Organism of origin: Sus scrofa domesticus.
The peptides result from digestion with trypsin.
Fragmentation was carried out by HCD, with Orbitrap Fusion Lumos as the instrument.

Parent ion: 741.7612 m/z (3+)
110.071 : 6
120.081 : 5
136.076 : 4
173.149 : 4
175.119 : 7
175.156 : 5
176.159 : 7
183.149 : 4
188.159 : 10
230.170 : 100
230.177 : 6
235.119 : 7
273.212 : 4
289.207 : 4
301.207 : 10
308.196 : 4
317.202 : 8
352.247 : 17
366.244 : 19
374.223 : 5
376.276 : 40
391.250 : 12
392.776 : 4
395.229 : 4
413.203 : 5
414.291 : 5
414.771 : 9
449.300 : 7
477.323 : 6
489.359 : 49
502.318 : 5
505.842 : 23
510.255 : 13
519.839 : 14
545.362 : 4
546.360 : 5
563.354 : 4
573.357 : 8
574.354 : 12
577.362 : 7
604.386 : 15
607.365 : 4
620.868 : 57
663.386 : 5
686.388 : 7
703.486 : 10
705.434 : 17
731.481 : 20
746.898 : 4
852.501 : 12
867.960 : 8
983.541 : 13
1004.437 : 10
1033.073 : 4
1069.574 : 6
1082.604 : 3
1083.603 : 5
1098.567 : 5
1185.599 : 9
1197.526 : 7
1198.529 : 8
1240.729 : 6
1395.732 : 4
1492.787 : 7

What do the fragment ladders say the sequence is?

From precursor m/z 741.7612 and charge 3+, the neutral mass comes to 2222.262 Da.

y series, C-terminal residue first, counted from water plus a proton (19.018):
y1 376.276: +357.258 = K(+229.16)
y2 489.359: +113.083 = L/I
y3 604.386: +115.027 = D
y4 705.434: +101.048 = T
y5 852.501: +147.067 = F
y6 983.541: +131.040 = M
y7 1098.567: +115.026 = D
y8 1185.599: +87.032 = S
y10 1395.732: +210.133 = tentatively L/I + P, order unknown
y11 1492.787: +97.055 = P
From the last y ion to the whole peptide (MH+): 730.48 = a stretch of undetermined residues

For the b series, read from the N-terminus and start from a proton (1.007):
b1 317.202: +316.195 = S with the terminal +229.16
b2 374.223: +57.021 = G
b3 731.481: +357.258 = K(+229.16)
b(n) 1240.729: +509.248 = a stretch of undetermined residues

So far the sequence reads (tmt)-SGK(tmt)P[gap 210.133]SDMFTDLK(tmt), with masses in place of the unread parts. Any L could be I.

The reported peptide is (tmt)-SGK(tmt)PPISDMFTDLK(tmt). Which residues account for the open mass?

PI weighs 210.137, for the gap of 210.133.
Peptide mass: 2222.259 Da (calculated).

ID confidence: 99%
Peak labels:
m/z 120.081: F immonium
m/z 230.170: whole tag
m/z 289.207: a1
m/z 308.196: int. PPI
m/z 317.202: b1
m/z 366.244: b3^2+
m/z 374.223: b2
m/z 376.276: y1
m/z 395.229: int. PPIS
m/z 413.203: int. PISD
m/z 414.771: b4^2+
m/z 489.359: y2
m/z 510.255: int. PPISD
m/z 519.839: b6^2+
m/z 563.354: b7^2+
m/z 604.386: y3
m/z 620.868: b8^2+
m/z 686.388: b9^2+
m/z 703.486: a3
m/z 705.434: y4
m/z 731.481: b3
m/z 746.898: y11^2+
m/z 852.501: y5
m/z 867.960: b12^2+
m/z 983.541: y6
m/z 1098.567: y7
m/z 1185.599: y8
m/z 1240.729: b8
m/z 1395.732: y10
m/z 1492.787: y11